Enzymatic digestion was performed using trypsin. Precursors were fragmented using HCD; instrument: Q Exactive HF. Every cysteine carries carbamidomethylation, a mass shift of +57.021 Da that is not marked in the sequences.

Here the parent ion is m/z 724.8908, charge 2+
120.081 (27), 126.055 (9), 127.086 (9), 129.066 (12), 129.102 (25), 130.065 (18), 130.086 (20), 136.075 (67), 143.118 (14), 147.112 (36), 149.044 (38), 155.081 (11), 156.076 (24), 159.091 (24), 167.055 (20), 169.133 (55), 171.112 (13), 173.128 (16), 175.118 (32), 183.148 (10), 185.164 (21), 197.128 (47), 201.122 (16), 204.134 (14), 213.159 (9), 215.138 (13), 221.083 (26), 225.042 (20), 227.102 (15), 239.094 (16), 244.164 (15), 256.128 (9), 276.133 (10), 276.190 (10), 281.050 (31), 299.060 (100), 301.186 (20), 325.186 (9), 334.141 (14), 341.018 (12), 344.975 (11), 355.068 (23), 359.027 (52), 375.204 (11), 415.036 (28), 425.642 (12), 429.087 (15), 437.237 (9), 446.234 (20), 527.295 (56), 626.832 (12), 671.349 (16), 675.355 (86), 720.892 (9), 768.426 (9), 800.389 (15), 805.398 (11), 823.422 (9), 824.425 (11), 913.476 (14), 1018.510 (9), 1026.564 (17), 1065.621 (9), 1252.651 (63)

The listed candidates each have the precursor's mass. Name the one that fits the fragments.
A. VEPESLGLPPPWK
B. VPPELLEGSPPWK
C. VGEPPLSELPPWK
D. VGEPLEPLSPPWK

(B)

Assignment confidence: high
Matched peaks:
129.102: y1-H2O
130.086: y1-NH3
147.112: y1
159.091: imm(W)
169.133: a2
197.128: b2
437.237: PPEL internal
527.295: y4
626.832: y11 2+
671.349: y6
675.355: y12 2+
800.389: y7
913.476: y8
1026.564: y9
1252.651: y11